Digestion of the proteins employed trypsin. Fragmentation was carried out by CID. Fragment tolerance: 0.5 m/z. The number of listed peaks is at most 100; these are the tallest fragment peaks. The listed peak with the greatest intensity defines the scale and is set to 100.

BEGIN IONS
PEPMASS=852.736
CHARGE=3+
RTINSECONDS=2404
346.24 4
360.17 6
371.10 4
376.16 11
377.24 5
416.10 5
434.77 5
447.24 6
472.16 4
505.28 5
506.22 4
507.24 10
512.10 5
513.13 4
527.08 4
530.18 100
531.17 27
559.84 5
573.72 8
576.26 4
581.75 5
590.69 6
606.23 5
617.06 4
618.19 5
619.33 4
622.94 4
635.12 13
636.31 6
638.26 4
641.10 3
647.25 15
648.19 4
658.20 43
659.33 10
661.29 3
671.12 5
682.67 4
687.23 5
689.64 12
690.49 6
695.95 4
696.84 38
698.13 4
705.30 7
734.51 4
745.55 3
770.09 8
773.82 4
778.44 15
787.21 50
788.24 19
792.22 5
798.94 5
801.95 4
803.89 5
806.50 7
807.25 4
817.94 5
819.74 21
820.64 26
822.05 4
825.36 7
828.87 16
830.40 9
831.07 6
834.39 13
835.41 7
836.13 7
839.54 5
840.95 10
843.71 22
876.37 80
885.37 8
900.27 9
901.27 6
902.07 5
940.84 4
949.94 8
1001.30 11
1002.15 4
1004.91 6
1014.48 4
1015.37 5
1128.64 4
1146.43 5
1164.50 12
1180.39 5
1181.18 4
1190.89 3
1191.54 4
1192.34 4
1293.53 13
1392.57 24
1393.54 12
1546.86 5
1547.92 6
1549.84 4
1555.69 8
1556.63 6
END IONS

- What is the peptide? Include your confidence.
  [+229.1629]-STDGDSGSEDLVYTIEQPSNGR
Probability: 0.99

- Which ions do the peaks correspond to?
  530.18 -> y5; 876.37 -> b15-H2O²⁺; 787.21 -> y7; 658.20 -> y6; 696.84 -> b12²⁺; 531.17 -> y5 isotope; 1392.57 -> b12; 819.74 -> b14-H2O²⁺; 788.24 -> y7 isotope; 828.87 -> b14²⁺; 778.44 -> b13²⁺; 647.25 -> b11²⁺; 1293.53 -> b11; 1393.54 -> b12 isotope; 1164.50 -> y10; 1001.30 -> y9; 659.33 -> y6 isotope; 900.27 -> y8; 949.94 -> b16²⁺; 885.37 -> b15²⁺; 1555.69 -> b13; 705.30 -> b5; 901.27 -> y8 isotope; 1556.63 -> b13 isotope; 792.22 -> b6; 1180.39 -> b10; 505.28 -> a3; 1146.43 -> y10-H2O; 416.10 -> y4-NH3; 687.23 -> b5-H2O; 1191.54 -> b21²⁺; 346.24 -> y3; 1002.15 -> y9 isotope

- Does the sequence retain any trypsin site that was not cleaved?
  Zero missed sites.

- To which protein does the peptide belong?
  Chondroitin sulfate proteoglycan 4 (CSPG4, Q6UVK1), residues 1499 to 1520.